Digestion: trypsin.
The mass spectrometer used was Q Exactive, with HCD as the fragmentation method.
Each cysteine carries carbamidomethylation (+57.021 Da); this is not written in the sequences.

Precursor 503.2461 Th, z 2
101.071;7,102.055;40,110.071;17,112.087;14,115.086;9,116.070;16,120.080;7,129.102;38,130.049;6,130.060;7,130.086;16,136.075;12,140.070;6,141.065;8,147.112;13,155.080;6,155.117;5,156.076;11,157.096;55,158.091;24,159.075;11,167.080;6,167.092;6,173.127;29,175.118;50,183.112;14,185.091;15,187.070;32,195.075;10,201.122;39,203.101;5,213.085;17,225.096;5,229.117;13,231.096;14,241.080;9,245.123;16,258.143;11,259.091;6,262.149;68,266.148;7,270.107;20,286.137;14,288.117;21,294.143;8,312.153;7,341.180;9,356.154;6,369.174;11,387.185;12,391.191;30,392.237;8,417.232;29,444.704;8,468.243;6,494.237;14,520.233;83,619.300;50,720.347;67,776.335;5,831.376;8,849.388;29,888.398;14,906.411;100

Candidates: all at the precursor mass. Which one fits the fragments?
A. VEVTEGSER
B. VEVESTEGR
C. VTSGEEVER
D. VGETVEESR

D, i.e. VGETVEESR. b and y ions matched to peaks: 5 for A, 4 for B, 4 for C and 11 for D.

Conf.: very strong
What each peak is: 906.411 y8; 520.233 y4; 262.149 y2; 720.347 y6; 157.096 b2; 175.118 y1; 619.300 y5; 102.055 imm(E); 201.122 TV internal; 129.102 a2; 187.070 GE internal; 391.191 y3; 173.127 TV-CO internal; 849.388 y7; 158.091 y1-NH3; 288.117 GET internal; 270.107 GET-H2O internal; 213.085 ET-H2O internal; 245.123 y2-NH3; 183.112 TV-H2O internal; 494.237 p-H2O^2; 888.398 y8-H2O; 286.137 b3; 231.096 ET internal; 112.087 imm(R-NH3); 229.117 VE internal; 387.185 b4; 159.075 GE-CO internal; 369.174 b4-H2O; 258.143 a3; 241.080 EE-H2O internal; 444.704 y8-H2O^2; 259.091 EE internal; 468.243 b5-H2O; 203.101 ET-CO internal